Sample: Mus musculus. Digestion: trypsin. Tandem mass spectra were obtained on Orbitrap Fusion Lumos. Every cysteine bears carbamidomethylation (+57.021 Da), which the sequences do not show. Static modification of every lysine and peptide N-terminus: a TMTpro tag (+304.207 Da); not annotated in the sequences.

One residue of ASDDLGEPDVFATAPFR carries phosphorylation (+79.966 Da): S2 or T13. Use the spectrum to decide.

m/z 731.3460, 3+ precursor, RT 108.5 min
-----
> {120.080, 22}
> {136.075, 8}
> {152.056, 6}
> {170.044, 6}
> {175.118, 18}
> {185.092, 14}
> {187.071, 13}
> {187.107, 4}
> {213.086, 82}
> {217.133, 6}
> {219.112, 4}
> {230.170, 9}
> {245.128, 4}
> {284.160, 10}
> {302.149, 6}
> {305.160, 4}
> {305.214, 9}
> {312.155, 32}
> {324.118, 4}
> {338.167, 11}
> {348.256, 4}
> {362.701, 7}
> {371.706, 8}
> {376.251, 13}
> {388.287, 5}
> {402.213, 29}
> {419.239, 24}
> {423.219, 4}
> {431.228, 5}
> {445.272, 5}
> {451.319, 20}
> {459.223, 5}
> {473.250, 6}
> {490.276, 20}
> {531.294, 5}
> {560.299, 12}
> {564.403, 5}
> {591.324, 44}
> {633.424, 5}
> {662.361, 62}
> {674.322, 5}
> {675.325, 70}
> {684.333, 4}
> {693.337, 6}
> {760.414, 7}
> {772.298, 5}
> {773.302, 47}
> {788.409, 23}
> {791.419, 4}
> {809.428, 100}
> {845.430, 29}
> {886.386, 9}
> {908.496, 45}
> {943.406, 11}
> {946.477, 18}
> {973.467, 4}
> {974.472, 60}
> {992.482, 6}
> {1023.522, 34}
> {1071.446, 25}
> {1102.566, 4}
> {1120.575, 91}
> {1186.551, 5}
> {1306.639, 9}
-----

site: S2 | peptide: AS[Phospho]DDLGEPDVFATAPFR. Fits S2, not T13: y6 at 662.361, y7 at 809.428 and y10 at 1120.575.

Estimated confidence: secure
Fragment matches:
| m/z | ion |
|---|---|
| 120.080 | immonium F |
| 175.118 | y1 |
| 185.092 | internal-PD-CO |
| 187.071 | internal-GE |
| 213.086 | internal-PD |
| 217.133 | internal-PF-CO |
| 219.112 | internal-FA |
| 245.128 | internal-PF |
| 305.160 | y2-NH3 |
| 305.214 | cleaved tag |
| 312.155 | internal-PDV |
| 348.256 | a1 |
| 376.251 | b1 |
| 402.213 | y3-NH3 |
| 419.239 | y3 |
| 445.272 | b2-H3PO4 |
| 459.223 | internal-PDVF |
| 473.250 | y4-NH3 |
| 490.276 | y4 |
| 560.299 | b3-H3PO4 |
| 591.324 | y5 |
| 662.361 | y6 |
| 675.325 | b4-H3PO4 |
| 773.302 | b4 |
| 788.409 | b5-H3PO4 |
| 791.419 | y7-H2O |
| 809.428 | y7 |
| 845.430 | b6-H3PO4 |
| 886.386 | b5 |
| 908.496 | y8 |
| 943.406 | b6 |
| 974.472 | b7-H3PO4 |
| 1023.522 | y9 |
| 1102.566 | y10-H2O |
| 1120.575 | y10 |
| 1186.551 | b9-H3PO4 |
| 1306.639 | y12 |